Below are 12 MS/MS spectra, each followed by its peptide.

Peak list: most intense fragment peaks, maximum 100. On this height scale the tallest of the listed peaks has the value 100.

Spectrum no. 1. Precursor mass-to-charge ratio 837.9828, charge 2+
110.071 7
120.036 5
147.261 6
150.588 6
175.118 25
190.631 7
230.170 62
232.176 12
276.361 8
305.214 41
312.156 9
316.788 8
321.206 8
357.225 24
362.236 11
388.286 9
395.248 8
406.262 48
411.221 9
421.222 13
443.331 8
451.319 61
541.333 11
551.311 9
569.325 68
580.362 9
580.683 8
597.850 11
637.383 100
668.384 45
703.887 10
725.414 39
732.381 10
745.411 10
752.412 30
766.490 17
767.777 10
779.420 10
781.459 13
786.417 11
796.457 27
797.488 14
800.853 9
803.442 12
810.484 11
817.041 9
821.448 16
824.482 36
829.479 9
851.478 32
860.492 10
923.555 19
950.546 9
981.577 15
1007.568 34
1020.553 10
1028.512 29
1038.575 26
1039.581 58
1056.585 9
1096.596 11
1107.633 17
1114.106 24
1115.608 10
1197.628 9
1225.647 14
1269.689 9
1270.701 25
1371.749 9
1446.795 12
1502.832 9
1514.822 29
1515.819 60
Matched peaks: 451.319 y1 +K(tmtpro) | 580.362 y2 +E | 637.383 y3 +G | 752.412 y4 +D | 851.478 y5 +V | 950.546 y6 +V | 1007.568 y7 +G | 1269.689 y9 +YV | 406.262 b1 +(tmtpro)-T | 569.325 b2 +Y | 725.414 b4 +VG | 824.482 b5 +V | 923.555 b6 +V | 1038.575 b7 +D | 551.311 b2-H2O | 541.333 a2 | 305.214 intact tag
ID: (tmtpro)-TYVGVVDGEK(tmtpro)
Probability: 99%
Modified residues: a TMTpro tag on the N-terminus and a TMTpro tag on K10
Calculated mass: 1673.9485 Da

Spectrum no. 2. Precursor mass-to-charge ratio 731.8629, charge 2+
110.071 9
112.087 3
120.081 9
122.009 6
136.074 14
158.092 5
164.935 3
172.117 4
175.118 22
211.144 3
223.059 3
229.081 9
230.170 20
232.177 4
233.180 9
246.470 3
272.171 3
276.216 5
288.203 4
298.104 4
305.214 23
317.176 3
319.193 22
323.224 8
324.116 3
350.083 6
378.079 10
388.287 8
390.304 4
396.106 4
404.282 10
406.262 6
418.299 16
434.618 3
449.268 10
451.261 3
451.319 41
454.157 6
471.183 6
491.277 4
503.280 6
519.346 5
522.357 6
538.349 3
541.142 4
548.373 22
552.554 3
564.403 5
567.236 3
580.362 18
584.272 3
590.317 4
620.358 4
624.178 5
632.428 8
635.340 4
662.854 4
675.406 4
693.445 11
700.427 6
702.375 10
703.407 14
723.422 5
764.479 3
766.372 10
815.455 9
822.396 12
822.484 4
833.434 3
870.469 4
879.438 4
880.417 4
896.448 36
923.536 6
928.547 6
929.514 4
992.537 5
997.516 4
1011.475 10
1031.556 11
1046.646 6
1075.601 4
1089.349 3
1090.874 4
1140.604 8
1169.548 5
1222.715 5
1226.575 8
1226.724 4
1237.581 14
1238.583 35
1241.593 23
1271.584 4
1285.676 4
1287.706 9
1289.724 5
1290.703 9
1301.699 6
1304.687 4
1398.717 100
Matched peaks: 175.118 y1 +R | 324.116 y2 +C[+45.9877] | 471.183 y3 +F | 584.272 y4 +I | 896.448 y7 +QAI | 1011.475 y8 +D | 766.372 b4 | 992.537 b6 +II | 158.092 y1-NH3 | 454.157 y3-NH3 | 567.236 y4-NH3 | 503.280 b2-CH4SO | 702.375 b4-CH4SO | 815.455 b5-CH4SO | 928.547 b6-CH4SO | 1271.584 b8-NH3 | 112.087 immonium R-NH3 | 120.081 immonium F | 305.214 intact tag
ID: [+304.2071]-M[+15.9949]DQAIIFC[+45.9877]R
Probability: 90%

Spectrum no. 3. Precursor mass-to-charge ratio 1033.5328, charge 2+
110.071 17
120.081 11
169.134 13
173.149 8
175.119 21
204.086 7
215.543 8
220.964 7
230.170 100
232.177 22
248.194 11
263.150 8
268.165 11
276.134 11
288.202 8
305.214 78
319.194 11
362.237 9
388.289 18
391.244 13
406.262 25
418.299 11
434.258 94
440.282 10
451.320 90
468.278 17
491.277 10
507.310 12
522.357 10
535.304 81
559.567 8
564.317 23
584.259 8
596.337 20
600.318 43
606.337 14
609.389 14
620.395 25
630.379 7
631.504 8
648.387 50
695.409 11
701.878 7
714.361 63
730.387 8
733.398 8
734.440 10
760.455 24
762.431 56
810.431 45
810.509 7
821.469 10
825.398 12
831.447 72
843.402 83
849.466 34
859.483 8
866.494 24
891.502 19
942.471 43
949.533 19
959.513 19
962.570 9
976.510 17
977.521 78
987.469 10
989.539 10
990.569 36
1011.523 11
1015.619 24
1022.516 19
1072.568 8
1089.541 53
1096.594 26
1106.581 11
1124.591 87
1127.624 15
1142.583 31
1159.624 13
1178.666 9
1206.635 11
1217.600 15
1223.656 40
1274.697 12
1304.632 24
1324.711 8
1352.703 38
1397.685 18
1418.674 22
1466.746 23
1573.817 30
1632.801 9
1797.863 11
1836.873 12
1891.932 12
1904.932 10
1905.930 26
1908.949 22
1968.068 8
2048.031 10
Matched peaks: 451.320 y1 +K[+304.2071] | 600.318 y2 +C[+45.9877] | 714.361 y3 +N | 843.402 y4 +E | 942.471 y5 +V | 1089.541 y6 +F | 1217.600 y7 +Q | 1304.632 y8 +S | 1418.674 y9 +N | 1632.801 y11 +TL | 434.258 b1 +[+304.2071]-E | 535.304 b2 +T | 648.387 b3 +L | 762.431 b4 +N | 849.466 b5 +S | 977.521 b6 +Q | 1124.591 b7 +F | 1223.656 b8 +V | 1352.703 b9 +E | 1466.746 b10 +N | 825.398 y4-H2O | 630.379 b3-H2O | 831.447 b5-H2O | 959.513 b6-H2O | 1106.581 b7-H2O | 1206.635 b8-NH3 | 406.262 a1 | 507.310 a2 | 620.395 a3 | 734.440 a4 | 821.469 a5 | 949.533 a6 | 1096.594 a7 | 1324.711 a9 | 276.134 int QF | 120.081 immonium F | 305.214 intact tag
ID: [+304.2071]-ETLNSQFVENC[+45.9877]K[+304.2071]
Probability: 90%

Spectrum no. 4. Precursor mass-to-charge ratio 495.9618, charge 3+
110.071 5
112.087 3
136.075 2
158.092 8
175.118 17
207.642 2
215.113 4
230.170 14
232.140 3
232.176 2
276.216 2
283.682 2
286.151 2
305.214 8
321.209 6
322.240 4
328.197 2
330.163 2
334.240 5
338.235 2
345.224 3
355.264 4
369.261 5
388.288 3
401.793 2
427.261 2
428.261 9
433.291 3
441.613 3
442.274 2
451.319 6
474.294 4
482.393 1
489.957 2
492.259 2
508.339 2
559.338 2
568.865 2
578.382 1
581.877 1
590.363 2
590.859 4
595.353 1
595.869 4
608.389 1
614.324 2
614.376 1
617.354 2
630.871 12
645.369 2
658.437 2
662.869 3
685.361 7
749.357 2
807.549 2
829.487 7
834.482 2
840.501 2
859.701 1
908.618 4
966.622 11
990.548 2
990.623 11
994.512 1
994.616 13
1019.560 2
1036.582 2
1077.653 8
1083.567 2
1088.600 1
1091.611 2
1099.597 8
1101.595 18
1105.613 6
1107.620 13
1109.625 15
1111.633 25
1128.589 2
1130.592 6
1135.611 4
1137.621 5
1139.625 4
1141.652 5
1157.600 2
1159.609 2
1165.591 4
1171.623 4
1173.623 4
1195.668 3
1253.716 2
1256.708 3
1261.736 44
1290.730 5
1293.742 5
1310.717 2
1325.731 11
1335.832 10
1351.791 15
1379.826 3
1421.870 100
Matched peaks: 175.118 y1 +R | 232.140 y2 +G | 345.224 y3 +L | 492.259 y4 +M(ox) | 749.357 y7 +AGE | 369.261 b1^2 +(tmtpro)-K(tmtpro) | 433.291 b3^2 +AG | 994.616 b4 +E | 1141.652 b5 +M(ox) | 158.092 y1-NH3 | 215.113 y2-NH3 | 328.197 y3-NH3 | 428.261 y4-CH4SO | 614.324 y6-CH4SO | 685.361 y7-CH4SO | 1077.653 b5-CH4SO | 1293.742 b7-H2O | 966.622 a4 | 489.957 precursor-H2O^3 | 112.087 immonium R-NH3 | 305.214 intact tag
ID: (tmtpro)-K(tmtpro)AGEM(ox)LGR
Probability: 90%
Modified residues: a TMTpro tag on the N-terminus, a TMTpro tag on K1 and oxidation on M5
Calculated mass: 1484.8630 Da

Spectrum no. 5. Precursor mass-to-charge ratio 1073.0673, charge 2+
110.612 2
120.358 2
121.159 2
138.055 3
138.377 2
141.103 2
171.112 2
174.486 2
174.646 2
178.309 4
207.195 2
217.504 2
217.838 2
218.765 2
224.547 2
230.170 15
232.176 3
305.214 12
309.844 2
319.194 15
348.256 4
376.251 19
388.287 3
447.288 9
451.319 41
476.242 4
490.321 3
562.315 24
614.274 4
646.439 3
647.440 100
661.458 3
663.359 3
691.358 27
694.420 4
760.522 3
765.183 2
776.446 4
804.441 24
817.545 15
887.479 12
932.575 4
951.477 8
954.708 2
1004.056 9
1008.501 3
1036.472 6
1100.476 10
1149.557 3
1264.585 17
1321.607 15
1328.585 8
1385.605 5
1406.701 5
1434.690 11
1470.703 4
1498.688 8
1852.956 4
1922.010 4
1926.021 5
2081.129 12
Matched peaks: 451.319 y1 +K[+304.2071] | 647.440 y3 +PV | 760.522 y4 +I | 817.545 y5 +G | 932.575 y6 +D | 376.251 b1 +[+304.2071]-A | 447.288 b2 +A | 562.315 b3 +D | 691.358 b4 +E | 804.441 b5 +L | 951.477 b6 +M[+15.9949] | 1100.476 b7 +C[+45.9877] | 1328.585 b9 +ID | 1385.605 b10 +G | 1498.688 b11 +I | 887.479 b6-CH4SO | 1036.472 b7-CH4SO | 1149.557 b8-CH4SO | 1264.585 b9-CH4SO | 1321.607 b10-CH4SO | 1434.690 b11-CH4SO | 348.256 a1 | 663.359 a4 | 776.446 a5 | 1470.703 a11 | 171.112 int GI | 305.214 intact tag
ID: [+304.2071]-AADELM[+15.9949]C[+45.9877]IDGIPVK[+304.2071]
Probability: 90%

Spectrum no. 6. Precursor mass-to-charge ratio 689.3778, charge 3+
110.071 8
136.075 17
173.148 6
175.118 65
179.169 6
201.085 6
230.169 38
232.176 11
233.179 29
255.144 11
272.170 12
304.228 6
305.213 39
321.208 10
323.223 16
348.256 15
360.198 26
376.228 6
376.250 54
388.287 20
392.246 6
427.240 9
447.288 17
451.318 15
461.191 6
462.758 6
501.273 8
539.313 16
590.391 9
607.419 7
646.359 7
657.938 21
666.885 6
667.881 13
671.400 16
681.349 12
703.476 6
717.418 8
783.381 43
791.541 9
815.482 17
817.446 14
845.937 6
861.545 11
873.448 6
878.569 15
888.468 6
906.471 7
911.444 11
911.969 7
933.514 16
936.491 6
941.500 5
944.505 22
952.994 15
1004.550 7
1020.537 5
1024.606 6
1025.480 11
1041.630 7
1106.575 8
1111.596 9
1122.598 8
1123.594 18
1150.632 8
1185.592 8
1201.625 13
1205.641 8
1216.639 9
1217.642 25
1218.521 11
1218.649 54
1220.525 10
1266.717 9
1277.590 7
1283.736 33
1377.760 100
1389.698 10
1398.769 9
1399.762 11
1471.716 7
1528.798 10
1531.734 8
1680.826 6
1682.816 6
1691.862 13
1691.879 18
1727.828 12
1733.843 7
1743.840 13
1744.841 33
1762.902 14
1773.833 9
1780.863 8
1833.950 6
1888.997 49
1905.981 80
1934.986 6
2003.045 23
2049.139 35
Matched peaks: 175.118 y1 +R | 607.419 y2 +K(tmtpro) | 791.541 y4 +AL | 878.569 y5 +S | 1041.630 y6 +Y | 1283.736 y8 +QN | 1398.769 y9 +D | 845.937 y11^2 +YE | 376.250 b1 +(tmtpro)-A | 539.313 b2 +Y | 783.381 b4 +ED | 911.444 b5 +Q | 1025.480 b6 +N | 590.391 y2-NH3 | 703.476 y3-NH3 | 861.545 y5-NH3 | 1024.606 y6-NH3 | 1266.717 y8-NH3 | 348.256 a1 | 136.075 immonium Y | 305.213 intact tag | 1399.762 y9+i
ID: (tmtpro)-AYEDQNYSALK(tmtpro)R
Probability: 99%
Modified residues: a TMTpro tag on the N-terminus and a TMTpro tag on K11
Calculated mass: 2065.1089 Da

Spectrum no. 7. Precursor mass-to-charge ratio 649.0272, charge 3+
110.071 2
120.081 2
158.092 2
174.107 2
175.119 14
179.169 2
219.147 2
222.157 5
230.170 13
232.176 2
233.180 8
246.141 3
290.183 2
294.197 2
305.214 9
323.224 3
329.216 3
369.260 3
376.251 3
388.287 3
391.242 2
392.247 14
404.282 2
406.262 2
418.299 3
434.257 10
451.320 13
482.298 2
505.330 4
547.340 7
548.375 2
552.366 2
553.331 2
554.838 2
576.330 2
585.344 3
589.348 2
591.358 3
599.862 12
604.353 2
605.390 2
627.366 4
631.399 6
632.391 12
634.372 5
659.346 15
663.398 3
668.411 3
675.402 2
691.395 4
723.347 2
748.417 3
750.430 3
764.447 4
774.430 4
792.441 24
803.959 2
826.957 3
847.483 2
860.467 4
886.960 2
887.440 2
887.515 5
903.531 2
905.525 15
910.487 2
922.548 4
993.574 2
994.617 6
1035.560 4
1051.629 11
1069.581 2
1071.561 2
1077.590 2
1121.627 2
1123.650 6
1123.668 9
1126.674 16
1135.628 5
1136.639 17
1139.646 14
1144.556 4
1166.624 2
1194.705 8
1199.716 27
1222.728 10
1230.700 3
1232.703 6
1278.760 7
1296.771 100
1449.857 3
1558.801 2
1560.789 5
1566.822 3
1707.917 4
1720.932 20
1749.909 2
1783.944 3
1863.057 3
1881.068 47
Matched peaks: 175.119 y1 +R | 723.347 y6 | 369.260 b1^2 +(tmtpro)-K(tmtpro) | 994.617 b3 +QE | 1222.728 b5 +LD | 668.411 b6^2 +L | 1449.857 b7 +N | 158.092 y1-NH3 | 659.346 y6-CH4SO | 1144.556 y10-CH4SO | 305.214 intact tag
ID: (tmtpro)-K(tmtpro)QELDLNSSM(ox)R
Probability: 90%
Modified residues: a TMTpro tag on the N-terminus, a TMTpro tag on K1 and oxidation on M10
Calculated mass: 1944.0596 Da

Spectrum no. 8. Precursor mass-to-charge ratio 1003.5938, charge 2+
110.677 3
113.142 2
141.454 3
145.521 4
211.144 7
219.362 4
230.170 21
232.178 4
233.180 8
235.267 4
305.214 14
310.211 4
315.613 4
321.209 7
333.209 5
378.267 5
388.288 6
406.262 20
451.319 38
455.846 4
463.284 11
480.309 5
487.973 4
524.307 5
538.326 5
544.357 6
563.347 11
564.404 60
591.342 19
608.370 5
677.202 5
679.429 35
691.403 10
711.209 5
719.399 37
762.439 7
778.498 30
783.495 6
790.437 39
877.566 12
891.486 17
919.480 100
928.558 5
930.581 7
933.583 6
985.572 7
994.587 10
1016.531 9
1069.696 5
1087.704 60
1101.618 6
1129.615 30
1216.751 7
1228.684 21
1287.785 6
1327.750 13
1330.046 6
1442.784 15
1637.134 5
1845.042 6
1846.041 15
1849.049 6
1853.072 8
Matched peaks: 451.319 y1 +K(tmtpro) | 564.404 y2 +L | 679.429 y3 +D | 778.498 y4 +V | 877.566 y5 +V | 1087.704 y7 +PL | 544.357 y7^2 | 1216.751 y8 +E | 1287.785 y9 +A | 406.262 b1 +(tmtpro)-T | 463.284 b2 +G | 591.342 b3 +Q | 719.399 b4 +Q | 790.437 b5 +A | 919.480 b6 +E | 1016.531 b7 +P | 1129.615 b8 +L | 1228.684 b9 +V | 1327.750 b10 +V | 1442.784 b11 +D | 1069.696 y7-H2O | 378.267 a1 | 563.347 a3 | 691.403 a4 | 762.439 a5 | 891.486 a6 | 1101.618 a8 | 994.587 precursor-H2O^2 | 211.144 int PL | 310.211 int PLV | 524.307 int PLVVD | 305.214 intact tag
ID: (tmtpro)-TGQQAEPLVVDLK(tmtpro)
Probability: 99%
Modified residues: a TMTpro tag on the N-terminus and a TMTpro tag on K13
Calculated mass: 2005.1705 Da

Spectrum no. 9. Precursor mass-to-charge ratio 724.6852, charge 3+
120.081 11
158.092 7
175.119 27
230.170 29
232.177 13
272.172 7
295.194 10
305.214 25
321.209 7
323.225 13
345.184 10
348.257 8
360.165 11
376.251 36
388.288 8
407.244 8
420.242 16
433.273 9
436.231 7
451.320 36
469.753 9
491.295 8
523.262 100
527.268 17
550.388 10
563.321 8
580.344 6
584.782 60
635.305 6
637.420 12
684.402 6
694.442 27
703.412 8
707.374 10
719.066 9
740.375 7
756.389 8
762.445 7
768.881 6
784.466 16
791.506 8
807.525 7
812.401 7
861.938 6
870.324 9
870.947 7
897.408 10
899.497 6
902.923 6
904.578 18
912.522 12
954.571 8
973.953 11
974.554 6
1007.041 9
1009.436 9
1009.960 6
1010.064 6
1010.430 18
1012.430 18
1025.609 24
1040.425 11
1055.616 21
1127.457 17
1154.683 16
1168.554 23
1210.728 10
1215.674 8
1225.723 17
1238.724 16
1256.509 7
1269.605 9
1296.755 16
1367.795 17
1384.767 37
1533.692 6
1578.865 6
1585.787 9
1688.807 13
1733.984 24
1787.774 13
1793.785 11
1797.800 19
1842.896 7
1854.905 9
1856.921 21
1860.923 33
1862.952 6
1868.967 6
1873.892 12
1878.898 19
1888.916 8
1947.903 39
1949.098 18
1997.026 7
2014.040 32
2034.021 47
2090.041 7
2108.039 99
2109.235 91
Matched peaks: 175.119 y1 +R | 436.231 y4 +GGF | 523.262 y5 +S | 420.242 b1 +[+304.2071]-D | 491.295 b3^2 +K[+304.2071]E | 563.321 b5^2 +SG | 1238.724 b6 +I | 158.092 y1-NH3 | 870.324 y8-CH4SO | 1040.425 y10-CH4SO | 1127.457 y11-CH4SO | 1256.509 y12-CH4SO | 1688.807 y13-CH4SO | 1585.787 b9-CH4SO | 1210.728 a6 | 120.081 immonium F | 305.214 intact tag
ID: [+304.2071]-DK[+304.2071]ESGIC[+45.9877]M[+15.9949]DSGGFR
Probability: 90%

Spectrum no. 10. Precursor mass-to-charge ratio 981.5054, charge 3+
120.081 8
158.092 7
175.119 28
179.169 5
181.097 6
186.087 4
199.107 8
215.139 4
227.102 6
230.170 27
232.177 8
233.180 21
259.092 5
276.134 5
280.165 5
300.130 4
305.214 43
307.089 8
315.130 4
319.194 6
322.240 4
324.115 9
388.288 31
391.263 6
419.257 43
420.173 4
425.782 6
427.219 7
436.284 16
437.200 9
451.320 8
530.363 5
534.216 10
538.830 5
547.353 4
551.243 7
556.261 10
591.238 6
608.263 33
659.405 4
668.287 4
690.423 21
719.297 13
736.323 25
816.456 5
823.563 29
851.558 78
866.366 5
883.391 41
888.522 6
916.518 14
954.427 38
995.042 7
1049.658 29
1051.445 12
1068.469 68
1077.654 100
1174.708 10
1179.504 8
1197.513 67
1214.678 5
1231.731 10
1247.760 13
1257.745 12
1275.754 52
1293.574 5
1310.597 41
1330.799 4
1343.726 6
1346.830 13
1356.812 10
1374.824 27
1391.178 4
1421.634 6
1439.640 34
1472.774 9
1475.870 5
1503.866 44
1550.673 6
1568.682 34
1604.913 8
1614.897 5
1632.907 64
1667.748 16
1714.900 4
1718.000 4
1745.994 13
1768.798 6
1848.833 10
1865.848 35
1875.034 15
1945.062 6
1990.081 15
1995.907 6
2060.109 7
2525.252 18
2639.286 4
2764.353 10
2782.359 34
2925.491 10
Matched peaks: 175.119 y1 +R | 324.115 y2 +C[+45.9877] | 437.200 y3 +L | 551.243 y4 +N | 608.263 y5 +G | 736.323 y6 +Q | 883.391 y7 +F | 954.427 y8 +A | 1068.469 y9 +N | 1197.513 y10 +E | 1310.597 y11 +I | 1439.640 y12 +E | 1568.682 y13 +E | 1667.748 y14 +V | 1768.798 y15 +T | 1865.848 y16 +P | 419.257 b1 +[+304.2071]-N | 851.558 b2 +K[+304.2071] | 1077.654 b4 +PE | 1174.708 b5 +P | 1275.754 b6 +T | 1374.824 b7 +V | 1503.866 b8 +E | 1632.907 b9 +E | 1745.994 b10 +I | 1875.034 b11 +E | 995.042 b12^2 +N | 2060.109 b13 +A | 158.092 y1-NH3 | 307.089 y2-NH3 | 420.173 y3-NH3 | 534.216 y4-NH3 | 591.238 y5-NH3 | 719.297 y6-NH3 | 866.366 y7-NH3 | 1051.445 y9-NH3 | 1179.504 y10-H2O | 1293.574 y11-NH3 | 1421.634 y12-H2O | 1550.673 y13-H2O | 1848.833 y16-NH3 | 1257.745 b6-H2O | 1356.812 b7-H2O | 1614.897 b9-H2O | 391.263 a1 | 823.563 a2 | 1049.658 a4 | 1247.760 a6 | 1346.830 a7 | 1475.870 a8 | 1604.913 a9 | 1718.000 a10 | 181.097 int PT-H2O | 186.087 int NA | 199.107 int PT | 227.102 int PE | 259.092 int EE | 276.134 int FQ | 300.130 int QGN | 315.130 int ENA | 427.219 int EPTV | 530.363 int K[+304.2071]P | 556.261 int PTVEE | 659.405 int K[+304.2071]PE | 120.081 immonium F | 305.214 intact tag
ID: [+304.2071]-NK[+304.2071]PEPTVEEIENAFQGNLC[+45.9877]R
Probability: 90%

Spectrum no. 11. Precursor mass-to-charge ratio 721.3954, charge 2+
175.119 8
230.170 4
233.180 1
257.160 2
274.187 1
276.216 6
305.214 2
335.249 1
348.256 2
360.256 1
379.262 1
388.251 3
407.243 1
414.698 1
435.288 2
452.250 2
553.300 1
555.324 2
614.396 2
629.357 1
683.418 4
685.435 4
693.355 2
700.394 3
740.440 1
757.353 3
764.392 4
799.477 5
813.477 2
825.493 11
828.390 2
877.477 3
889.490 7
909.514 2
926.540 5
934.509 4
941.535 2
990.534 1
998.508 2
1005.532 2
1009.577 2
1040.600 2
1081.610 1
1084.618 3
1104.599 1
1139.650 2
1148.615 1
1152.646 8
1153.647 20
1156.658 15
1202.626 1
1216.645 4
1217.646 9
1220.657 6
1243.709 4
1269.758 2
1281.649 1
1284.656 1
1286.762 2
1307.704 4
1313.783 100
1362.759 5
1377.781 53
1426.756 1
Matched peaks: 175.119 y1 +R | 274.187 y2 +V | 614.396 y5 +LQV | 685.435 y6 +A | 889.490 y8 +GM(ox) | 990.534 y9 +T | 452.250 b1 +(tmtpro)-M(ox) | 553.300 b2 +T | 757.353 b4 +GM(ox) | 828.390 b5 +A | 257.160 y2-NH3 | 825.493 y8-CH4SO | 926.540 y9-CH4SO | 693.355 b4-CH4SO | 764.392 b5-CH4SO | 877.477 b6-CH4SO | 1005.532 b7-CH4SO | 1104.599 b8-CH4SO | 305.214 intact tag
ID: (tmtpro)-M(ox)TGM(ox)ALQVVR
Probability: 90%
Modified residues: a TMTpro tag on the N-terminus, oxidation on M1 and oxidation on M4
Calculated mass: 1440.7753 Da

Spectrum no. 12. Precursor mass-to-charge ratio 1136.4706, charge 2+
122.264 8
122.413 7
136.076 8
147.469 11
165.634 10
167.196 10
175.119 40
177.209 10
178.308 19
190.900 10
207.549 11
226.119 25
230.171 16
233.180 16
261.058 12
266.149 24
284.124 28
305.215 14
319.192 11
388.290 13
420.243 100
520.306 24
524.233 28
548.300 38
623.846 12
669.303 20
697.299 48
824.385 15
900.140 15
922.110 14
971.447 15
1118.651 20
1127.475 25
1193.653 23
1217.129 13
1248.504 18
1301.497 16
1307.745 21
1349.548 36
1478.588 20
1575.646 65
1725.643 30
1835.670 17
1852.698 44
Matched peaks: 175.119 y1 +R | 524.233 y4 +C[+45.9877]LS | 824.385 y7 +NSV | 971.447 y8 +F | 1248.504 y10 +C[+45.9877]Q | 1349.548 y11 +T | 1478.588 y12 +E | 1575.646 y13 +P | 1852.698 y15 +QC[+45.9877] | 420.243 b1 +[+304.2071]-D | 548.300 b2 +Q | 697.299 b3 +C[+45.9877] | 1301.497 b8 | 1835.670 y15-NH3 | 520.306 a2 | 669.303 a3 | 1127.475 precursor-H2O^2 | 305.215 intact tag
ID: [+304.2071]-DQC[+45.9877]PETC[+45.9877]QFNSVC[+45.9877]LSR
Probability: 90%

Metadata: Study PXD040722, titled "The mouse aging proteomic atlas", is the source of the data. The sample comes from Mus musculus. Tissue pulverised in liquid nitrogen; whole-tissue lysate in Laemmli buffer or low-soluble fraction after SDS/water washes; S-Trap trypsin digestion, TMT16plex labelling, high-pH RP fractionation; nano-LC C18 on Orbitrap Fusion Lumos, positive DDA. Peptides were produced with trypsin as the protease. Instrument: Orbitrap Fusion Lumos.